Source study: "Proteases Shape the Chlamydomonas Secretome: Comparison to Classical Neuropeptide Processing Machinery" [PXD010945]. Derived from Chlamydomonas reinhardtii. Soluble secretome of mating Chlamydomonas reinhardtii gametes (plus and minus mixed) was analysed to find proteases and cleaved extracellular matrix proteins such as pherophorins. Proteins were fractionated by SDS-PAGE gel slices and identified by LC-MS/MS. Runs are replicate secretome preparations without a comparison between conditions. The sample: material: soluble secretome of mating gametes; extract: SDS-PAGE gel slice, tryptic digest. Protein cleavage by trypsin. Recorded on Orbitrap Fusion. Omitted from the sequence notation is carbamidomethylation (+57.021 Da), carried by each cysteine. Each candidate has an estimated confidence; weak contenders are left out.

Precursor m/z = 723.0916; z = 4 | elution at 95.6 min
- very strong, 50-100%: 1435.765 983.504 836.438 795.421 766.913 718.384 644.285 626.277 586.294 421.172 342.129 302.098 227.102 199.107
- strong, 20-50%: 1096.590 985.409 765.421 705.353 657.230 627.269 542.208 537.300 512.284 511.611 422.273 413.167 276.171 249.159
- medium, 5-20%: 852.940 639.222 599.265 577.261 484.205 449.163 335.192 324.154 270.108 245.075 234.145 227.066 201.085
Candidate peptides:
1. IGDEQTPEDAEDGPPELLFIHGGHTSK (probable, 90%)
Chemical formula: C125H189N33O46
Theoretical neutral mass: 2888.3464 Da
Error: -3.2 ppm
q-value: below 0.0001
From protein: Histone-binding protein RBBP4-like N-terminal domain-containing protein (CHLRE_12g523200v5, A8J5R1)
Location: 351-377
Order not fixed by the main ion series: I1-T6, P7-D9, A10-E11, P15-L17, I20-H21, G22-H24, S26-K27
Annotation:
199.107 internal TP
201.085 internal AE
227.066 internal DE-H2O
227.102 internal PE
234.145 y2+
245.075 internal DE
270.108 internal DGP
302.098 internal GDE
324.154 internal PPE
335.192 y3+
342.129 internal PED
413.167 internal PEDA
511.611 y14+++
542.208 internal PEDAE
586.294 y6+
626.277 b6-H2O+
644.285 b6+
657.230 internal PEDAED
718.384 y13++
766.913 y14++
795.421 y15++
836.438 y8+
852.940 y16++
983.504 y9+
985.409 b9+
1096.590 y10+
1435.765 y13+